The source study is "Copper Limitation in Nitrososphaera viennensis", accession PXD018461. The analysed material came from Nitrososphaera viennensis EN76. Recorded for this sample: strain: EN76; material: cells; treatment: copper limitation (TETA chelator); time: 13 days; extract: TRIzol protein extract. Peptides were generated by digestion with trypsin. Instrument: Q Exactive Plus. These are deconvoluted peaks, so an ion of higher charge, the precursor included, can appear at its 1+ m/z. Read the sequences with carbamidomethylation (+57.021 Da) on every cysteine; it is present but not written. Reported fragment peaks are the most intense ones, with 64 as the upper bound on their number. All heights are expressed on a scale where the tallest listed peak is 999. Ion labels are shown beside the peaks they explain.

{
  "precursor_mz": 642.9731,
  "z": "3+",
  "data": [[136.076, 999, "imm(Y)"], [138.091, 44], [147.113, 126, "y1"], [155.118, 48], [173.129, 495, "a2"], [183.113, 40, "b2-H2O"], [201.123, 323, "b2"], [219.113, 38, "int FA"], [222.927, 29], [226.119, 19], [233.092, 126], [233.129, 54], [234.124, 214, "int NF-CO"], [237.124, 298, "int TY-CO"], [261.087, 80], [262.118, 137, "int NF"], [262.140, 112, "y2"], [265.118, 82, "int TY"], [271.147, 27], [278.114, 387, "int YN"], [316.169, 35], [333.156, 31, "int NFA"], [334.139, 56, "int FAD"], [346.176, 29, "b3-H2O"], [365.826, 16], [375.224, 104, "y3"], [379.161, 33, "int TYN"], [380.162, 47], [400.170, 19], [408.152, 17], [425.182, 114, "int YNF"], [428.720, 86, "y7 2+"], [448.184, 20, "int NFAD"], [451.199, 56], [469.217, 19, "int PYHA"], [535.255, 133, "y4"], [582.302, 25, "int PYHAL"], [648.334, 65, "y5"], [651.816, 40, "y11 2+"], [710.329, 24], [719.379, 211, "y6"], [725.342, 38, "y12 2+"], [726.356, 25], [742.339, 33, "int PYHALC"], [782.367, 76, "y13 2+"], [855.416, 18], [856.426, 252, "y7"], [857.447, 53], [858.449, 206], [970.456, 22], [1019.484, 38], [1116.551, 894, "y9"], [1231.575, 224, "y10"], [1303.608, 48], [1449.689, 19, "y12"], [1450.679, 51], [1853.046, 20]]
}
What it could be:
1. VTYNFADPYHALCLDK (confidence 99%)
Formula: C88H127N21O26S | Monoisotopic mass: 1925.8982 Da | Precursor mass error: -0.4 ppm | Matched intensity: 84% | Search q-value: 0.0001 | From protein: Uncharacterized protein (NVIE_003580, A0A060HGT2) | Residues the ladder does not order: V1-T2, P8-Y9